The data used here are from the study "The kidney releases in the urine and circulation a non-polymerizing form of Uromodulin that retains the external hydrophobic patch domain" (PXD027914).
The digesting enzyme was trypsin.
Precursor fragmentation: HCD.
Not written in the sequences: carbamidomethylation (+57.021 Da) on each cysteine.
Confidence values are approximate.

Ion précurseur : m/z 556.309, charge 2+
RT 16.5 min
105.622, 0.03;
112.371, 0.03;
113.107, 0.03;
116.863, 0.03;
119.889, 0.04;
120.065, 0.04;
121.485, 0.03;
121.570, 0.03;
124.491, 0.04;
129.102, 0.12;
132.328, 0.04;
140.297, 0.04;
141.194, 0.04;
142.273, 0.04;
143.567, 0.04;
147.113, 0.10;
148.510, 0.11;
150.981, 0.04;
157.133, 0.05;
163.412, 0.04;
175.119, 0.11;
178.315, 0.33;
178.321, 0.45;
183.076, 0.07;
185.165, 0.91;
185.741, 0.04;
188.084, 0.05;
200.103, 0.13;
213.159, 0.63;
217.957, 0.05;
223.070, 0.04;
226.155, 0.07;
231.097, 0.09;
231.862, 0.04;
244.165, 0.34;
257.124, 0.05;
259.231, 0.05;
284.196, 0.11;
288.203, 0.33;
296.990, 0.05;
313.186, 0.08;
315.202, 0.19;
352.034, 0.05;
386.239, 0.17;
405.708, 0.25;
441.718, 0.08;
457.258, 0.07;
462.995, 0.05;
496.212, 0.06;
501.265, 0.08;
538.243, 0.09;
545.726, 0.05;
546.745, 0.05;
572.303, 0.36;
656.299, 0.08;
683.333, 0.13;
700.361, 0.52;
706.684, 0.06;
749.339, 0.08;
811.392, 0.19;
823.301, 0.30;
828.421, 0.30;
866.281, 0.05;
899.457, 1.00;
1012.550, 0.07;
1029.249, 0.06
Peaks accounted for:
147.113: y1 +K
244.165: y2 +P
315.202: y3 +A
386.239: y4 +A
501.265: y5 +D
572.303: y6 +A
700.361: y7 +Q
828.421: y8 +Q
899.457: y9 +A
1012.550: y10 +L
213.159: b2 +VL
284.196: b3 +A
129.102: y1-H2O
226.155: y2-H2O
683.333: y7-NH3
811.392: y8-NH3
405.708: y8-H2O^2
441.718: y9-NH3^2
185.165: a2
200.103: internal-AQ
257.124: internal-QQ
313.186: internal-LAQ
Match: VLAQQADAAPK
Chance of being right: 0.99
Chemical formula: C48H82N14O16
Calculated monoisotopic mass: 1110.6033 Da
Residues whose order the peaks leave open: none